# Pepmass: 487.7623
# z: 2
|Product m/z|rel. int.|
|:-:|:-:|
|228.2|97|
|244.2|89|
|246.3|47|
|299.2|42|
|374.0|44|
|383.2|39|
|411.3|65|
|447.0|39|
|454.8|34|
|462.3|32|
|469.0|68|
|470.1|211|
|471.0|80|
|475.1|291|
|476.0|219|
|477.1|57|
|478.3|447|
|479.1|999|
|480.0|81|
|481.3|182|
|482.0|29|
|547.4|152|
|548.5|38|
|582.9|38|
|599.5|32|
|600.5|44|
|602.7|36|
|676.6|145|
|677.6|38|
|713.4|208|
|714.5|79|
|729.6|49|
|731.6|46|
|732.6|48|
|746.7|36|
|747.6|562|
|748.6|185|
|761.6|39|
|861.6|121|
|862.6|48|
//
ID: INAEATEVK (prob. 99%)
PTMs: none | Molecular formula: C41H71N11O16 | Monoisotopic mass: 973.5080 Da | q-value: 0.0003 | Residues whose order the peaks leave open: A5-T6, V8-K9
Annotated peaks:
228.2 b(2)
246.3 y(2)
299.2 b(3)
411.3 b(4)-NH3
479.1 precursor-H2O++
481.3 b(5)-H2O
547.4 y(5)
548.5 y(5) M+1
600.5 b(6)
676.6 y(6)
677.6 y(6) M+1
747.6 y(7)
748.6 y(7) M+1
861.6 y(8)
862.6 y(8) M+1

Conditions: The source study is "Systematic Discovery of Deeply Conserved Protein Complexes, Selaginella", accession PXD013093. Source species: Selaginella moellendorffii. The sample: run type: fraction series; material: green tissue; extract: native protein extract, size exclusion chromatography; fraction: SEC fraction 06. Digestion protease: trypsin. Instrument | Orbitrap Fusion Lumos. Fragment tolerance: 0.5 m/z.